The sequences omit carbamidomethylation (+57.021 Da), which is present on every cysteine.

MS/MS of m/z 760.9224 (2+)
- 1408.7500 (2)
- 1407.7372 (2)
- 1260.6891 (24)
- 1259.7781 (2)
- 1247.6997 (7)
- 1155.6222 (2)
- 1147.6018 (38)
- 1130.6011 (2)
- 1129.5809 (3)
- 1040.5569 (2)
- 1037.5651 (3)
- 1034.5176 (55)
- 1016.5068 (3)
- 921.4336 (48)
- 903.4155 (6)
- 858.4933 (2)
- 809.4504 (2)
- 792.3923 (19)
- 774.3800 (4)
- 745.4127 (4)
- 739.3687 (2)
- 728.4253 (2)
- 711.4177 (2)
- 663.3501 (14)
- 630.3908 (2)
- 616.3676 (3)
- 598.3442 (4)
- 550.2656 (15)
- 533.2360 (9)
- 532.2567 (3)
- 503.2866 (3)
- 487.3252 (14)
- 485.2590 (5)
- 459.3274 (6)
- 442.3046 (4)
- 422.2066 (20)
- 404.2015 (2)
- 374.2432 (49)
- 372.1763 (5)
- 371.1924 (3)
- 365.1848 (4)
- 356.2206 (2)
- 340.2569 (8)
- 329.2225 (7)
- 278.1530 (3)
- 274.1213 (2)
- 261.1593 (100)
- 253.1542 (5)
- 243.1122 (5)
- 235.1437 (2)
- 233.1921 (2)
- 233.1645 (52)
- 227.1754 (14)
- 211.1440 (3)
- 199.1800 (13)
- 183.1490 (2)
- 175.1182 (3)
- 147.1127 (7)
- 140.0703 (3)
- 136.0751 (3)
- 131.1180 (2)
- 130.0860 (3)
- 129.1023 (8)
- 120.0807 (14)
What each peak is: 147.11 is y1 +K, 278.15 is y2 +M, 365.18 is y3 +S, 422.21 is y4 +G, 550.27 is y5 +Q, 663.35 is y6 +L, 792.39 is y7 +E, 921.43 is y8 +E, 1034.52 is y9 +L, 1147.60 is y10 +L, 1260.69 is y11 +I, 261.16 is b2 +IF, 374.24 is b3 +I, 487.33 is b4 +L, 858.49 is b7 +LEE, 129.10 is y1-H2O, 130.09 is y1-NH3, 532.26 is y5-H2O, 533.24 is y5-NH3, 774.38 is y7-H2O, 903.42 is y8-H2O, 1016.51 is y9-H2O, 1129.58 is y10-H2O, 233.16 is a2, 199.18 is internal-IL-CO, 227.18 is internal-IL, 340.26 is internal-ILL, 356.22 is internal-LLE, 371.19 is internal-ELQ, 372.18 is internal-LEE, 485.26 is internal-LLEE, 120.08 is imm F
Best candidate: IFILLEELQGSMK
ID confidence: secure, 99%
Modified residues: none | Chemical formula: C70H117N15O20S | Intensity explained: 86% | Precursor neutral mass: 1519.830 Da

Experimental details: Sample details: run type: standard. MS2 fragmentation method: HCD. Material: synthetic peptides.